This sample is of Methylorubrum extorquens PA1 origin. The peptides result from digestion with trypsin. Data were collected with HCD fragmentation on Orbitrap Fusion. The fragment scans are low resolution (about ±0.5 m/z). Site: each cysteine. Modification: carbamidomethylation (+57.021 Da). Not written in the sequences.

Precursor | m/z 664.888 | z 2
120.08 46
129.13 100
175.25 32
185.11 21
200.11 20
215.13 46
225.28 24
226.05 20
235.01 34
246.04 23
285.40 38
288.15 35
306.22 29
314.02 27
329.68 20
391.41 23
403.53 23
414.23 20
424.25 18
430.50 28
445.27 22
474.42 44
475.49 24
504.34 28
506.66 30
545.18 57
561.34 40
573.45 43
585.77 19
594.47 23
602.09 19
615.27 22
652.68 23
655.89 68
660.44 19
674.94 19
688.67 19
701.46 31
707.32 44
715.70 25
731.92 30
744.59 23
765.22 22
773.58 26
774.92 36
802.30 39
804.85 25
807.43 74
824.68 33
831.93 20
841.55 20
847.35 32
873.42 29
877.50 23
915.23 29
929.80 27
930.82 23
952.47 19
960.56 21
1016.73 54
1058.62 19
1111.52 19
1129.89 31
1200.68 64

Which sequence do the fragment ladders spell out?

Precursor (2+) at m/z 664.888: neutral mass 1327.761 Da.

Take water plus a proton (19.018) as the start and read the y series from the C-terminus:
y1 175.25: +156.23 = R
y2 246.04: +70.79 = A
y4 545.18: +299.14 = a gap that could be L/I + W
y5 660.44: +115.26 = D
y6 773.58: +113.14 = L/I
y 929.80: +156.22 = a gap that could be R, or G + V
y 1016.73: +86.93 = S
y 1129.89: +113.16 = L/I
y 1200.68: +70.79 = A
Remainder from the last y ion to MH+: 128.09 = K/Q

These steps get as far as (K/Q)ALS[156.22 Da]LD[299.14 Da]AR, leaving the gaps open. L is written for L/I.

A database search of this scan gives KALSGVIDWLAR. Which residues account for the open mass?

- GV: calculated 156.090, observed 156.22
- WL: calculated 299.163, observed 299.14
The whole peptide comes to 1327.761 Da, against 1327.761 measured.

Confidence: 99%
Assigned peaks: 175.25: y1; 246.04: y2; 545.18: y4; 660.44: y5; 773.58: y6; 929.80: y8; 1016.73: y9; 1129.89: y10; 1200.68: y11; 200.11: b2; 285.40: a3; 655.89: p-H2O^2+